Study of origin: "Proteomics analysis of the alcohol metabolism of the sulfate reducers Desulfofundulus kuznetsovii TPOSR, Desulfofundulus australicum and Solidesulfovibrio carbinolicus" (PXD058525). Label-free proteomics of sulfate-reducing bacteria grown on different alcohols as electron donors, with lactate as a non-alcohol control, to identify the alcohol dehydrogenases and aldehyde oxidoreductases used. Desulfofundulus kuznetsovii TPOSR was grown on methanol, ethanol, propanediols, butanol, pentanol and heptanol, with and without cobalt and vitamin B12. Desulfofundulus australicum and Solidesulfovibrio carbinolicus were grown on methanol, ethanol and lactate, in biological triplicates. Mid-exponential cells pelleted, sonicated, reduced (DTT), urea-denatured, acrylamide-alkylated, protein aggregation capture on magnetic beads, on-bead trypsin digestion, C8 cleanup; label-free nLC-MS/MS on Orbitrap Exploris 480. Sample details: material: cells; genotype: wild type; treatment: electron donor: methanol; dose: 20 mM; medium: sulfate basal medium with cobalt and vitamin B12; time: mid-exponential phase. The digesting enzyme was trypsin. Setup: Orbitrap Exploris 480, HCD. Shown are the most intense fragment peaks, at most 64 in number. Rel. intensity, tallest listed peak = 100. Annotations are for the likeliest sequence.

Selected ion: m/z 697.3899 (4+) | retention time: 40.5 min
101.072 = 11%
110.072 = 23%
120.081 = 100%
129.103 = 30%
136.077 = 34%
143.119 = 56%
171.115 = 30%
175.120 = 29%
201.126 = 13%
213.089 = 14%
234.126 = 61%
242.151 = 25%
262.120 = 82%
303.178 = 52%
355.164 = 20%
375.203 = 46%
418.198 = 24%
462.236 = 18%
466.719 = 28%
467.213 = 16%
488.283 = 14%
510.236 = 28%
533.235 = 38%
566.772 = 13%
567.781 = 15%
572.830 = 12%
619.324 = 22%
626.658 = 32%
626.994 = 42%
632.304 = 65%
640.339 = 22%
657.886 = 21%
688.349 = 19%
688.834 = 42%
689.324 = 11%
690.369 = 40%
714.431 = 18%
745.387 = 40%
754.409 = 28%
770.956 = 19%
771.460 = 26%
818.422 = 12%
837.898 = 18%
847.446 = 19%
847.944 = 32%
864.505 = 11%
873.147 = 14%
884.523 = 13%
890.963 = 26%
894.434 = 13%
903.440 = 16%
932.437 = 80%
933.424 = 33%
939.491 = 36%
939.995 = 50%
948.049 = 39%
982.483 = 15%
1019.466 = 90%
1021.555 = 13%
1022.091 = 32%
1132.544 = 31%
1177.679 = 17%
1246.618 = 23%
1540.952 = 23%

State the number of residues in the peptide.
Peptide length = 24 residues.

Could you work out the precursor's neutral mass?
Result 2785.530 Da; calc: (m/z − 1.00728) × 4.

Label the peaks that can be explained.
m/z 175.120: y1
m/z 303.178: y2
m/z 418.198: y3
m/z 533.235: y4
m/z 632.304: y5
m/z 745.387: y6
m/z 1246.618: y10
m/z 171.115: b2
m/z 242.151: b3
m/z 1177.679: b11
m/z 657.886: b12++
m/z 714.431: b13++
m/z 1540.952: b14
m/z 770.956: b14++
m/z 948.049: b17++
m/z 1132.544: y9-NH3
m/z 566.772: y9-NH3++
m/z 143.119: a2
m/z 355.164: PQE internal
m/z 101.072: imm Q
m/z 110.072: imm H
m/z 120.081: imm F
m/z 771.460: b14++ M+1

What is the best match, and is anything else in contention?
AVAIPLDREVIHILPQEFIVDDQR
Reliability: very strong
Next best: none close